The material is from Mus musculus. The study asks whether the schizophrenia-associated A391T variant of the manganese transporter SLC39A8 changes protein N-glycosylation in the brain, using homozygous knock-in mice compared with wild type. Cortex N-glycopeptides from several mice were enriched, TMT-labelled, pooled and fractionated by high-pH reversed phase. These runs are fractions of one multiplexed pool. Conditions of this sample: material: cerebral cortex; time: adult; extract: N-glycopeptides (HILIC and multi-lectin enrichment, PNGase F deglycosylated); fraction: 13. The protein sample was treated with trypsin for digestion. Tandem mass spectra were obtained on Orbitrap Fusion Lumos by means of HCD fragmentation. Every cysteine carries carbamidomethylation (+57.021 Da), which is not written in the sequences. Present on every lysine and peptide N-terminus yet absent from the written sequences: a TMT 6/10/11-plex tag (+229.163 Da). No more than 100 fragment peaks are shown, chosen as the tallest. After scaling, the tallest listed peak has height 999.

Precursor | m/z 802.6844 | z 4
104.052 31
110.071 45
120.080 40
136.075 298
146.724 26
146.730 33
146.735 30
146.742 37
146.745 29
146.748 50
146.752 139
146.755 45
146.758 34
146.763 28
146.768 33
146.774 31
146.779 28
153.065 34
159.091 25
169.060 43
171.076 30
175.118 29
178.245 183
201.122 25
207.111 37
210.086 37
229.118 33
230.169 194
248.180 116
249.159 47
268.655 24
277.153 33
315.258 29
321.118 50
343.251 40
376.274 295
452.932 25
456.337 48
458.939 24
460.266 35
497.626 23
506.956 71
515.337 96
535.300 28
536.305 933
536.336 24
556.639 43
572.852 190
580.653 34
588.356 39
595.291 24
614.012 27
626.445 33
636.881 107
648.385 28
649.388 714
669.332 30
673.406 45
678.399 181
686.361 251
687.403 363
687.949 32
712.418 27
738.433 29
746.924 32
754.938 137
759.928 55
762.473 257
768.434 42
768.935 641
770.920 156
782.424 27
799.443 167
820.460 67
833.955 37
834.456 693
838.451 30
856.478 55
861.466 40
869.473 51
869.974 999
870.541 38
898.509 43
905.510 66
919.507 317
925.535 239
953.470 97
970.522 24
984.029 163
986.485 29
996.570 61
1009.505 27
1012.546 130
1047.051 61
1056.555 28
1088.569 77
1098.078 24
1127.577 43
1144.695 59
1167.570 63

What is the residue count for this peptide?
Its length is 22 residues.

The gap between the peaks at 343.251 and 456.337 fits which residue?
The match is leucine or isoleucine (L/I): gap 113.086, residue mass 113.084.

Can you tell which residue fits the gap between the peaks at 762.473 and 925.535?
Measured gap 163.062 versus residue mass 163.063: a match to tyrosine (Y).

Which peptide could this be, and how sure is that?
ILTKDN[+0.9840]QTYMAVEGSTAYLLCK - 98%

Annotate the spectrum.
M immonium	104.05
Y immonium	136.08
VE-CO internal	201.12
VE internal	229.12
tag ion	230.17
YL-CO internal	249.16
y2²⁺	268.66
YL internal	277.15
a1	315.26
b1	343.25
y1	376.27
b2	456.34
b5²⁺	515.34
y2	536.31
b6²⁺	572.85
b7²⁺	636.88
y3	649.39
b8-H2O²⁺	678.40
b8²⁺	687.40
b9-H2O²⁺	759.93
y4	762.47
b9²⁺	768.94
y12²⁺	770.92
b10²⁺	834.46
b11-NH3²⁺	861.47
b11²⁺	869.97
b12²⁺	919.51
y5	925.54
b13²⁺	984.03
y6	996.57
b14²⁺	1012.55
b15-H2O²⁺	1047.05
b6	1144.70

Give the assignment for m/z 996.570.
The peak at m/z 996.570 comes from y6, that is, the last 6 residues (AYLLCK), charge 1+.

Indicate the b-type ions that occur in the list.
b1, b2, b5, b6, b7, b8, b9, b10, b11, b12, b13 and b14.

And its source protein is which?
Neural cell adhesion molecule L1 (L1cam, P11627), residues 427 to 448 (shared; other genes: 1).

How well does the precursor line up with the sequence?
m/z calculated: 802.6867. Resulting error: -2.8 ppm.